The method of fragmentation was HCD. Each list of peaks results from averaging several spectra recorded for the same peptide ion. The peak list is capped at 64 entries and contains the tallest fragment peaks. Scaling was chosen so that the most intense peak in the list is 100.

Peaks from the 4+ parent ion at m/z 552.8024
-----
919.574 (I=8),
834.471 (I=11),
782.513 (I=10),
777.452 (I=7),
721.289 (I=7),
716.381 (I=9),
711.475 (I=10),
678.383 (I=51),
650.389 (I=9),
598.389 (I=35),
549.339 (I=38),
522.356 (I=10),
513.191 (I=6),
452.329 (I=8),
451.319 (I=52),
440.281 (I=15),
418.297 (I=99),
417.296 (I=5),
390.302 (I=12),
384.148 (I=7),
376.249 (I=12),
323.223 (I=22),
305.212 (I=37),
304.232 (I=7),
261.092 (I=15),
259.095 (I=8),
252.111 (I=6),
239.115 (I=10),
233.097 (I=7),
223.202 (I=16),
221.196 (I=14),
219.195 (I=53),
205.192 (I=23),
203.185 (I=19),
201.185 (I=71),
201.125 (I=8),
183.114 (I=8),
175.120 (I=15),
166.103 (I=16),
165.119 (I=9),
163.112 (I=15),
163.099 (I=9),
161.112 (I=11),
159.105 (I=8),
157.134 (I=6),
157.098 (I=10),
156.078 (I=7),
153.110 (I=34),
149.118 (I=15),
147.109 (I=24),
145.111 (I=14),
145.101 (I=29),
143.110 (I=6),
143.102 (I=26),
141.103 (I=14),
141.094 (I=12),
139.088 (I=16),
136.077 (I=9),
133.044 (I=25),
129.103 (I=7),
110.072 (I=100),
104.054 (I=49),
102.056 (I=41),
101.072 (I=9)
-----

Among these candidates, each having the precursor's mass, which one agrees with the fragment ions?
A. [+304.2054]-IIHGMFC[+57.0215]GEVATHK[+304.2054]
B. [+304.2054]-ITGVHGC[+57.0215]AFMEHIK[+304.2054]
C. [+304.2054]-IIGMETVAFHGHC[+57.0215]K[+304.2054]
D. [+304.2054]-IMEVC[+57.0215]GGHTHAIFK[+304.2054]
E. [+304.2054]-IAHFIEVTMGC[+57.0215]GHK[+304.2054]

[+304.2054]-IMEVC[+57.0215]GGHTHAIFK[+304.2054], labeled D. Count of matched b and y ions: 2 for A, 2 for B, 2 for C, 10 for D and 2 for E.

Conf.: confident, 99%
Fragment assignments: 102.06 [E immonium], 104.05 [M immonium], 110.07 [H immonium], 133.04 [C(cam) immonium], 252.11 [int. GGH], 305.21 [tag ion], 390.30 [a(1)], 418.30 [b(1)], 451.32 [y(1)], 452.33 [y(1) 13C], 549.34 [b(2)], 598.39 [y(2)], 650.39 [a(3)], 678.38 [b(3)], 711.48 [y(3)], 716.38 [y(10)²⁺], 777.45 [b(4)], 782.51 [y(4)], 919.57 [y(5)]